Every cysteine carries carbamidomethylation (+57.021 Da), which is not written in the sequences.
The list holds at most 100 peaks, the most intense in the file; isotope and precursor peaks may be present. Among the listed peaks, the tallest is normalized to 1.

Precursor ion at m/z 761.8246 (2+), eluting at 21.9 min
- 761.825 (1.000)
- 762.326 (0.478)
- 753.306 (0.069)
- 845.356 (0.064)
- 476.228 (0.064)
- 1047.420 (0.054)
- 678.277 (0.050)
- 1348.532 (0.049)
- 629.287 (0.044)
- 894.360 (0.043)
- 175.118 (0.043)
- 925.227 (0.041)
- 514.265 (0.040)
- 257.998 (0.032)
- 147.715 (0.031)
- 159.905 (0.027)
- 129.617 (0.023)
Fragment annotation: y1 175.118; y3 476.228; b4 514.265; b5 629.287; y5 678.277; p-17^2+ 753.306; p^2+ 761.825; p^2+ M+1 762.326; b7 845.356; y7 894.360; b9 1047.420; b11 1348.532
Proposed peptide: REIDDTDSDWDR
Estimated confidence: probable
Modified residues: none | Molecular formula: C61H91N19O27 | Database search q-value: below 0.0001

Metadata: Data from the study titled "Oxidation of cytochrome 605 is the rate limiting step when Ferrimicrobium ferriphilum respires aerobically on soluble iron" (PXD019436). Species sampled: Ferrimicrobium acidiphilum DSM 19497. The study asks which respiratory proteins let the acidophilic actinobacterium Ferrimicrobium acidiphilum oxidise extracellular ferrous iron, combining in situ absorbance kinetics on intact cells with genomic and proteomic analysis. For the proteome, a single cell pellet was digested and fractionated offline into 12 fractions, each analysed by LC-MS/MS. Conditions of this sample: strain: DSM 19497; material: cells. Protease used: trypsin. Instrument: Orbitrap Fusion (fragmentation by HCD).